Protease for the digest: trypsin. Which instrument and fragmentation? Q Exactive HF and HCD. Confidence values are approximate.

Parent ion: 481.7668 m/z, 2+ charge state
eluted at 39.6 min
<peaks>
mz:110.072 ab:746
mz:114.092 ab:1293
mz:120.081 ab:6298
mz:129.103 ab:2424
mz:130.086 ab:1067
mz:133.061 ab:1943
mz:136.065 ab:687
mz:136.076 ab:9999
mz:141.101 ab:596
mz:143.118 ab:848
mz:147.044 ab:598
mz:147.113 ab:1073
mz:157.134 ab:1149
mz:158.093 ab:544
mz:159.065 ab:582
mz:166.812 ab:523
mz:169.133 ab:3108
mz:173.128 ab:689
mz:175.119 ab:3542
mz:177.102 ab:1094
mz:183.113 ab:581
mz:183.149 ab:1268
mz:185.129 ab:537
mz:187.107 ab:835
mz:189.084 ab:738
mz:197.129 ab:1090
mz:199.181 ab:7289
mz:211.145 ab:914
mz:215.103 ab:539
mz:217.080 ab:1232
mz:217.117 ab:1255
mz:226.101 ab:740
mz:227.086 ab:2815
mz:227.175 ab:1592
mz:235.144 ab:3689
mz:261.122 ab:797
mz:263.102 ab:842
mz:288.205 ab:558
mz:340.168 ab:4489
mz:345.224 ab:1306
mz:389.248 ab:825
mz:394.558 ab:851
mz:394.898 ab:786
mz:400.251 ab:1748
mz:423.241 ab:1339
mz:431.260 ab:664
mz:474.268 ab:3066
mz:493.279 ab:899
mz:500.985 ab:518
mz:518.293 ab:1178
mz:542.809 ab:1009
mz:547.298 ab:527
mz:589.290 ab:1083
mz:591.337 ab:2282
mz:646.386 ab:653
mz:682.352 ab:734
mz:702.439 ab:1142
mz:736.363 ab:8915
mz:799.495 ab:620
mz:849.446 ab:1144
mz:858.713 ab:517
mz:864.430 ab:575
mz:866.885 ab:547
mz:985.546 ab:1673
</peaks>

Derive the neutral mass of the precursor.
961.519 Da, which is the difference m/z − 1.00728 multiplied by 2.

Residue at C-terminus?
Arginine, symbol R.

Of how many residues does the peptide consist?
8 residues long.

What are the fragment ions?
{"120.081": "imm F", "158.093": "y1-NH3", "175.119": "y1", "199.181": "a2", "227.175": "b2", "288.205": "y2", "345.224": "y3", "474.268": "y4", "589.290": "y5", "736.363": "y6", "849.446": "y7"}

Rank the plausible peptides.
LIFDEGIR [99%]

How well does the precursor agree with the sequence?
The calculated m/z equals 481.7689; accordingly, the error equals -4.4 ppm.

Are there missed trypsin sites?
No.